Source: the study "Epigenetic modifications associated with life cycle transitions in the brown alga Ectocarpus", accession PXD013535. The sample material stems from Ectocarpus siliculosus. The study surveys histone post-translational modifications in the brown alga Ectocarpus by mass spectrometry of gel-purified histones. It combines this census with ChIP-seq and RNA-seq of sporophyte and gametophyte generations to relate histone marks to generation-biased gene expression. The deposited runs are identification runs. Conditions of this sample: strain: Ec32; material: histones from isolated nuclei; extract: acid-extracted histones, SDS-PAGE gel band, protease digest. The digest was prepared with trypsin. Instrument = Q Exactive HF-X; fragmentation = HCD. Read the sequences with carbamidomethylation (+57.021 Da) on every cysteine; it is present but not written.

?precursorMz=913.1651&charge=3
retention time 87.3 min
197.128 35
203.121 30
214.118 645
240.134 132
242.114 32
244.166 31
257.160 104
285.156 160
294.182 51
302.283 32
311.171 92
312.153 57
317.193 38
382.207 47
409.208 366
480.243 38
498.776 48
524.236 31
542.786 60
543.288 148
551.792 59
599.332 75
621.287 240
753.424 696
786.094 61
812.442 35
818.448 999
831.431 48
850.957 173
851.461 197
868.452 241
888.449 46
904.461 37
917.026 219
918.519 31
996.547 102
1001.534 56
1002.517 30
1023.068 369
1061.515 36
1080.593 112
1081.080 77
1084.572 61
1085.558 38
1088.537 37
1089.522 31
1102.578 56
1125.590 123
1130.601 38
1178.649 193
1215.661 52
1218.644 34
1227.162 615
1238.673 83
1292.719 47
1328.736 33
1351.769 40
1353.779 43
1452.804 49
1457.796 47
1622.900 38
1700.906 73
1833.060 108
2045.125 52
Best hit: AAAAPPVDPDPLGLTLLEKDPLPEAAR - 99%
Modifications: none
Chemical formula: C123H201N31O39
Calculated mass: 2736.4698 Da
Error: +1.3 ppm
Matched intensity: 65%
Bonds covered: 15 of 26
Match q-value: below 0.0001
Protein match: Acetyltransferase 1-like (Esi_0077_0009, D8LSU9)
Stretches of unproven order: P6-D8, P9-D10, P11-L12, G13-L14, P21-L22, P23-E24, A25-R27
Assignments:
ion	m/z
y3	317.193
y5	543.288
y7	753.424
y8	868.452
y9	996.547
y9 2+	498.776
y10	1125.590
y11	1238.673
y12	1351.769
y13	1452.804
y15	1622.900
y17	1833.060
y17 2+	917.026
y19	2045.125
y19 2+	1023.068
y22 2+	1178.649
y23 2+	1227.162
b3	214.118
b4	285.156
b5	382.207
y23-NH3 2+	1218.644
a4	257.160
PV internal	197.128
AAP internal	240.134
PPV internal	294.182
AAAP internal	311.171
PVD internal	312.153
PPVD internal	409.208
PDPLG internal	480.243
PVDPD internal	524.236
PPVDPD internal	621.287